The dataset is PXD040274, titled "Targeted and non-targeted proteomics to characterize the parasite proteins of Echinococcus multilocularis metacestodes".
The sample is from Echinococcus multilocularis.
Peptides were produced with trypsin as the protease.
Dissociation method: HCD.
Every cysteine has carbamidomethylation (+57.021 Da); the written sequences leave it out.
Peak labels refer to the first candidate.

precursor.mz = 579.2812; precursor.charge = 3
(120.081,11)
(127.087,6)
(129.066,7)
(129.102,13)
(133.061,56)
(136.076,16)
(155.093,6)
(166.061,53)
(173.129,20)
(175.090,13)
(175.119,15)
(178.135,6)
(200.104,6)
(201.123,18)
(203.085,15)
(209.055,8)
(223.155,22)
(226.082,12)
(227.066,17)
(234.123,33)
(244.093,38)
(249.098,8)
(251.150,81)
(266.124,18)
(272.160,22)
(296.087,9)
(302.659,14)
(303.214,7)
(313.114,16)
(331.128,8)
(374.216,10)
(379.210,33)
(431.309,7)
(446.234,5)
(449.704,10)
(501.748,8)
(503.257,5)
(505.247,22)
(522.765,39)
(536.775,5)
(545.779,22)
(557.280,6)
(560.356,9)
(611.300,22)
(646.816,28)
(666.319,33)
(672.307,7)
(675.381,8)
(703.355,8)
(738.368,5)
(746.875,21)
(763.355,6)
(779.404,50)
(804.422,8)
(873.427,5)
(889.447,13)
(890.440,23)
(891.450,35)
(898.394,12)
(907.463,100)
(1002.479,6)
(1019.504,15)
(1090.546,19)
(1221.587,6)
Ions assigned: 303.214 is y2+ +RK, 431.309 is y3+ +K, 560.356 is y4+ +E, 675.381 is y5+ +D, 804.422 is y6+ +E, 891.450 is y7+ +S, 446.234 is y7++, 1019.504 is y8+ +Q, 1090.546 is y9+ +A, 545.779 is y9++, 1221.587 is y10+ +M, 611.300 is y10++, 646.816 is y11++ +A, 703.355 is y12++ +L, 746.875 is y13++ +S, 244.093 is b2+ +DQ, 331.128 is b3+ +S, 129.102 is y1-H2O+, 873.427 is y7-H2O+, 1002.479 is y8-NH3+, 501.748 is y8-NH3++, 536.775 is y9-H2O++, 738.368 is y13-NH3++, 226.082 is b2-H2O+, 227.066 is b2-NH3+, 313.114 is b3-H2O+, 272.160 is internal SLA
Putative peptide: DQSLAMAQSEDEKRK (prob. 0.99)
Formula: C69H118N22O28S; Error: +0.6 ppm; Matched intensity: 32%; Organism: Echinococcus multilocularis; Residues whose order the peaks leave open: D1-Q2, R14-K15
Probably mixed in: IHQIYEQAR, 2+, precursor 579.31. Ions: 175.119 is y1+, 251.150 is b2+, 374.216 is y3+, 379.210 is b3+, 503.257 is y4+, 666.319 is y5+, 779.404 is y6+, 907.463 is y7+